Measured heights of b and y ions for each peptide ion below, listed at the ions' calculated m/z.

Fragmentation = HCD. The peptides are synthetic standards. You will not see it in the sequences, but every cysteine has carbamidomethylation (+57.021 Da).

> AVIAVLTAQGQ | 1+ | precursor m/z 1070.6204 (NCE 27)
147.076 (10) = y1
171.113 (20) = b2
204.098 (20) = y2
284.197 (200) = b3
332.156 (120) = y3
355.234 (650) = b4
403.194 (80) = y4
454.302 (1000) = b5
504.241 (230) = y5
567.386 (520) = b6
617.325 (250) = y6
668.434 (390) = b7
716.394 (70) = y7
739.471 (200) = b8
787.431 (30) = y8
867.530 (90) = b9
900.515 (20) = y9
924.551 (170) = b10

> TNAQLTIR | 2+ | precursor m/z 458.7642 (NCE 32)
175.119 (230) = y1
216.098 (490) = b2
287.135 (290) = b3
288.203 (90) = y2
389.251 (340) = y3
415.194 (20) = b4
502.335 (670) = y4
630.393 (460) = y5
701.430 (1000) = y6
815.473 (110) = y7

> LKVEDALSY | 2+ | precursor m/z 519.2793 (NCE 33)
182.081 (1000) = y1
242.186 (90) = b2
269.113 (810) = y2
328.684 (10) = b6 2+
341.255 (50) = b3
382.197 (10) = y3
428.742 (20) = b8 2+
470.297 (50) = b4
585.324 (70) = b5
656.361 (240) = b6
769.445 (190) = b7
856.477 (80) = b8
924.467 (30) = y8

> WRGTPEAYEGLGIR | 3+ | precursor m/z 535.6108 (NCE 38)
175.119 (390) = y1
288.203 (40) = y2
299.658 (100) = b5 2+
343.188 (50) = b2
345.224 (310) = y3
364.180 (30) = b6 2+
399.698 (60) = b7 2+
400.209 (30) = b3
458.309 (110) = y4
501.257 (190) = b4
515.330 (1000) = y5
598.310 (20) = b5
644.373 (570) = y6
727.352 (550) = b6
798.389 (470) = b7
807.436 (180) = y7
878.473 (80) = y8
961.453 (70) = b8
1007.516 (10) = y9
1090.495 (10) = b9
1147.517 (40) = b10

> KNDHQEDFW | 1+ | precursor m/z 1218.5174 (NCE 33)
205.097 (40) = y1
243.145 (30) = b2
352.166 (30) = y2
358.172 (170) = b3
495.231 (1000) = b4
623.290 (710) = b5
752.332 (470) = b6
861.353 (490) = y6
867.359 (900) = b7
976.380 (110) = y7
1014.428 (530) = b8
1090.422 (70) = y8

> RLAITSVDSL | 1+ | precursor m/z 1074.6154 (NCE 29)
270.192 (20) = b2
341.230 (10) = b3
454.314 (20) = b4
555.361 (20) = b5
642.393 (20) = b6
741.462 (30) = b7
856.489 (1000) = b8
943.521 (60) = b9

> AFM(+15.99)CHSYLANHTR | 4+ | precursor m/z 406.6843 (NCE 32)
175.119 (370) = y1
207.116 (260) = y3 2+
219.113 (110) = b2
264.138 (150) = y4 2+
276.167 (410) = y2
299.656 (120) = y5 2+
356.198 (140) = y6 2+
366.853 (60) = y9 3+
413.226 (450) = y3
420.196 (90) = y10 3+
437.730 (50) = y7 2+
469.208 (110) = y11 3+
481.246 (150) = y8 2+
518.231 (60) = y12 3+
527.268 (760) = y4
549.776 (230) = y9 2+
598.306 (1000) = y5
629.791 (130) = y10 2+
703.309 (60) = y11 2+
711.390 (360) = y6
874.453 (180) = y7
961.485 (290) = y8
1026.417 (40) = b8
1098.544 (30) = y9

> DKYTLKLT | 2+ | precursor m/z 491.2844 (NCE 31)
120.066 (783) = y1
233.150 (522) = y2
244.129 (826) = b2
361.245 (638) = y3
407.193 (464) = b3
431.755 (406) = b7 2+
433.771 (319) = y7 2+
474.329 (275) = y4
508.240 (290) = b4
575.376 (464) = y5
621.324 (609) = b5
738.440 (1000) = y6
749.419 (522) = b6
862.503 (174) = b7

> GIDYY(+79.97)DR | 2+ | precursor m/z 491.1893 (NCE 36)
171.113 (290) = b2
175.119 (640) = y1
286.140 (70) = b3
290.146 (90) = y2
533.176 (350) = y3
696.239 (650) = y4
811.266 (1000) = y5

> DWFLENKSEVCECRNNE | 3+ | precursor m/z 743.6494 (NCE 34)
148.060 (217) = y1
302.114 (1000) = b2
449.182 (205) = b3
532.247 (84) = y4
692.278 (205) = y5
712.798 (72) = y11 2+
769.820 (133) = y12 2+
821.321 (169) = y6
834.341 (120) = y13 2+
890.883 (133) = y14 2+
964.417 (133) = y15 2+
981.351 (277) = y7
1080.420 (108) = y8
1149.521 (36) = b9
1209.462 (72) = y9
1296.494 (157) = y10

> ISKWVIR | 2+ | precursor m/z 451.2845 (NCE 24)
175.119 (100) = y1
201.123 (160) = b2
288.203 (80) = y2
329.218 (80) = b3
351.227 (790) = y5 2+
387.271 (260) = y3
394.742 (940) = y6 2+
515.298 (70) = b4
573.351 (1000) = y4
614.366 (30) = b5
701.446 (310) = y5
727.450 (30) = b6
788.478 (420) = y6